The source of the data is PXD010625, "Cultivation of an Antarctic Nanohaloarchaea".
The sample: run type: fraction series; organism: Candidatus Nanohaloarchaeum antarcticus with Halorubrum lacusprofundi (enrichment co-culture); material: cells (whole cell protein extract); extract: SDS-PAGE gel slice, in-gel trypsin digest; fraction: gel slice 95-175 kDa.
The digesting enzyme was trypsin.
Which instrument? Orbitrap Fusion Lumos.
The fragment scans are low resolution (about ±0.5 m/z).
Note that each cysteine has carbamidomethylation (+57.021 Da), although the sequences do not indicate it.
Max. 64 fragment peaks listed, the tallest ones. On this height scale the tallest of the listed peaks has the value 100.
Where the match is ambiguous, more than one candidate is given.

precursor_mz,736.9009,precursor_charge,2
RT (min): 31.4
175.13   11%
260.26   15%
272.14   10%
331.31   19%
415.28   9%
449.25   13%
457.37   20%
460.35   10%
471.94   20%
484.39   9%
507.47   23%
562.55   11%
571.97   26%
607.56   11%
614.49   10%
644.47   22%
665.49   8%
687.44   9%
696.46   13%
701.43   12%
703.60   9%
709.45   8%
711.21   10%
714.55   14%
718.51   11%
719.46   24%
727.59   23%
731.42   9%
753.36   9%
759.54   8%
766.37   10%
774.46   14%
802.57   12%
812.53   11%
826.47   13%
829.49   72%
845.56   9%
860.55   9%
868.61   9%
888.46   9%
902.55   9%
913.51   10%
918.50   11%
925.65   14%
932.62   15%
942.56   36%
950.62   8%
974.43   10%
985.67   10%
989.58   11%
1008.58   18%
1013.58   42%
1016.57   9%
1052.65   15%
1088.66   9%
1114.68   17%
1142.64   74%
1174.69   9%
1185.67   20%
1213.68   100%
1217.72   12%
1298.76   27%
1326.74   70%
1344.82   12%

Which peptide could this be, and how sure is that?
VREVTEDIAEALK (prob. 0.99)

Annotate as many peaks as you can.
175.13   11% none
260.26   15% y2
272.14   10% none
331.31   19% y3
415.28   9% none
449.25   13% none
457.37   20% none
460.35   10% y4
471.94   20% b8(2+)
484.39   9% b4
507.47   23% b9(2+)
562.55   11% none
571.97   26% b10(2+)
607.56   11% b11(2+)
614.49   10% none
644.47   22% y6
665.49   8% none
687.44   9% y12(2+)
696.46   13% b6-H2O
701.43   12% none
703.60   9% none
709.45   8% none
711.21   10% none
714.55   14% b6
718.51   11% none
719.46   24% none
727.59   23% none
731.42   9% none
753.36   9% none
759.54   8% y7
766.37   10% none
774.46   14% none
802.57   12% none
812.53   11% b7-NH3
826.47   13% none
829.49   72% b7
845.56   9% none
860.55   9% none
868.61   9% none
888.46   9% y8
902.55   9% none
913.51   10% none
918.50   11% none
925.65   14% none
932.62   15% none
942.56   36% b8
950.62   8% none
974.43   10% none
985.67   10% none
989.58   11% y9
1008.58   18% none
1013.58   42% b9
1016.57   9% none
1052.65   15% none
1088.66   9% y10
1114.68   17% a10
1142.64   74% b10
1174.69   9% none
1185.67   20% a11
1213.68   100% b11
1217.72   12% y11
1298.76   27% a12
1326.74   70% b12
1344.82   12% none

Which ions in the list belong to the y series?
y2, y3, y4, y6, y7, y8, y9, y10, y11 and y12.

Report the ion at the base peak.
Ion: b11. m/z: 1213.68. Corresponds to the first 11 residues (VREVTEDIAEA), charge 1+.

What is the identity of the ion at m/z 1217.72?
The peak at m/z 1217.72 is assigned to y11, which represents the last 11 residues (EVTEDIAEALK), charge 1+.